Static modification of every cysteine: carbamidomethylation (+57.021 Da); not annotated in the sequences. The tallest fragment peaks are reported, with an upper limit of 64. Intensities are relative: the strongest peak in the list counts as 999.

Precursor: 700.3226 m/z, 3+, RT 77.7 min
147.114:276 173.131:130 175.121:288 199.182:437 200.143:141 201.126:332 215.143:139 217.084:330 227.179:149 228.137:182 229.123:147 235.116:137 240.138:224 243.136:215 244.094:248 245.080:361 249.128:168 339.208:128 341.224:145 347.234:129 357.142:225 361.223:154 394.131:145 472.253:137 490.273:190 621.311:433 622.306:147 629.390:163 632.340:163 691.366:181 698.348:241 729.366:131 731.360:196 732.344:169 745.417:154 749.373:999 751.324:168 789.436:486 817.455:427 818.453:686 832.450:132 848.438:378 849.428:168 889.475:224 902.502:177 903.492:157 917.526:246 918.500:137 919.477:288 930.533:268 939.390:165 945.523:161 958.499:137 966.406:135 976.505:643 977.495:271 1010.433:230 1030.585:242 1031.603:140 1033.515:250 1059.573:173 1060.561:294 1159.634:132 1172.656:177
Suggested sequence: DEYDDLSDLNAVQMESVR [0.99]
PTMs: none
Molecular formula: C86H135N23O36S
Theoretical neutral mass: 2097.9161 Da
Mass error: +14.2 ppm
Matched intensity: 29%
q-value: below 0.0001
Order not shown by the fragments: D1-E2, Y3-L9, S16-V17
Fragment matches:
147.114 276 none
173.131 130 none
175.121 288 y1
199.182 437 none
200.143 141 none
201.126 332 none
215.143 139 none
217.084 330 a2
227.179 149 none
228.137 182 none
229.123 147 none
235.116 137 none
240.138 224 none
243.136 215 none
244.094 248 none
245.080 361 b2
249.128 168 none
339.208 128 none
341.224 145 none
347.234 129 none
357.142 225 none
361.223 154 y3
394.131 145 int(YDD)
472.253 137 y4-18
490.273 190 y4
621.311 433 y5
622.306 147 y11-18^2+
629.390 163 none
632.340 163 none
691.366 181 none
698.348 241 none
729.366 131 none
731.360 196 y6-18
732.344 169 y6-17
745.417 154 none
749.373 999 y6
751.324 168 none
789.436 486 none
817.455 427 none
818.453 686 none
832.450 132 none
848.438 378 y7
849.428 168 none
889.475 224 none
902.502 177 none
903.492 157 none
917.526 246 none
918.500 137 none
919.477 288 y8
930.533 268 none
939.390 165 none
945.523 161 none
958.499 137 none
966.406 135 none
976.505 643 none
977.495 271 none
1010.433 230 none
1030.585 242 none
1031.603 140 none
1033.515 250 y9
1059.573 173 none
1060.561 294 none
1159.634 132 none
1172.656 177 none

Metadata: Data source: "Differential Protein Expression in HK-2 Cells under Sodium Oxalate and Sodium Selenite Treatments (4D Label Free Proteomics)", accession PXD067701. The sample originates from Homo sapiens. Conditions of this sample: strain: HK-2; material: cells; treatment: sodium oxalate. Protease used: trypsin. Spectra from Q Exactive, fragmentation method HCD.